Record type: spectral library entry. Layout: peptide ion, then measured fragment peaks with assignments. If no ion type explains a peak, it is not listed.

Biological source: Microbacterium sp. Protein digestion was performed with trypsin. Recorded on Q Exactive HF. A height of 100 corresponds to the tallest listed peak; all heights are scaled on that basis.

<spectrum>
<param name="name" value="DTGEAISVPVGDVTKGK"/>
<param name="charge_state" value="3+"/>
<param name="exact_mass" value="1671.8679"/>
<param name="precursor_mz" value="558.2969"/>
<mz_values>129.102 157.133 159.077 169.134 185.128 187.071 189.087 197.128 199.071 201.124 204.133 217.082 254.150 256.092 258.108 332.229 373.170 433.276 450.760 456.172 474.183 532.341 704.391 803.460 900.513 1086.613</mz_values>
<intensity_values>21 13 7 24 8 24 51 5 12 4 5 29 14 14 29 4 4 13 25 5 5 5 32 6 100 19</intensity_values>
<label>"y1-18" "int AI-28" "int TG" "int VP-28" "int AI" "int GE" "a2" "int VP" "b2-18" "int IS" "y2" "b2" "int PVG" "b3-18" "int GEA" "y3" "int GDVT" "y4" "y9^2" "b5-18" "b5" "y5" "y7" "y8" "y9" "y11"</label>
</spectrum>
Estimated probability: 99%

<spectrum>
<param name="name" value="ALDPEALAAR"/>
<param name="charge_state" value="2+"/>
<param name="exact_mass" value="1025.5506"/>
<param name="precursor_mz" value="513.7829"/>
<mz_values>86.097 157.133 175.119 185.128 199.108 227.102 298.141 300.156 317.191 364.207 430.278 501.315 630.355 727.407 842.438</mz_values>
<intensity_values>44 100 8 60 9 7 9 20 7 8 13 41 24 84 31</intensity_values>
<label>"imm(L/I)" "a2" "y1" "b2" "int PE-28" "int PE" "int PEA" "b3" "y3" "y7^2" "y4" "y5" "y6" "y7" "y8"</label>
</spectrum>
Estimated probability: 99%

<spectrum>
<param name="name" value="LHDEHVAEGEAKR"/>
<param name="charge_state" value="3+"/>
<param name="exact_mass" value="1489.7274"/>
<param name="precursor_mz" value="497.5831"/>
<mz_values>110.071 175.119 251.151 366.180 382.134 519.197 560.319 604.288 632.281 689.355 760.393 859.464</mz_values>
<intensity_values>27 34 31 18 20 23 55 22 32 67 100 18</intensity_values>
<label>"imm(H)" "y1" "b2" "b3" "int HDE" "int HDEH" "y5" "a5" "b5" "y6" "y7" "y8"</label>
</spectrum>
Estimated probability: 99%

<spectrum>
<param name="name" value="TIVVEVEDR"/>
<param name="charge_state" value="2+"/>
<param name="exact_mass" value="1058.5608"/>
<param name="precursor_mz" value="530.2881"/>
<mz_values>74.061 86.097 171.149 175.119 187.144 199.144 213.160 215.139 229.118 290.145 314.206 328.186 419.188 518.257 629.288 647.300 746.368 845.435</mz_values>
<intensity_values>1 5 12 15 100 5 1 45 2 7 11 2 3 11 5 23 32 50</intensity_values>
<label>"a1" "imm(L/I)" "int VV-28" "y1" "a2" "int VV" "int IV" "b2" "int VE" "y2" "b3" "int VVE" "y3" "y4" "y5-18" "y5" "y6" "y7"</label>
</spectrum>
Estimated probability: 99%

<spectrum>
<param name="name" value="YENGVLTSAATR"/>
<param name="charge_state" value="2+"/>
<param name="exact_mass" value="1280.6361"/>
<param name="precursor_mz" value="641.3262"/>
<mz_values>136.076 175.120 265.119 293.113 505.273 606.320 719.405 875.504 989.535</mz_values>
<intensity_values>98 13 44 17 16 45 100 13 41</intensity_values>
<label>"imm(Y)" "y1" "a2" "b2" "y5" "y6" "y7" "y9" "y10"</label>
</spectrum>
Estimated probability: 99%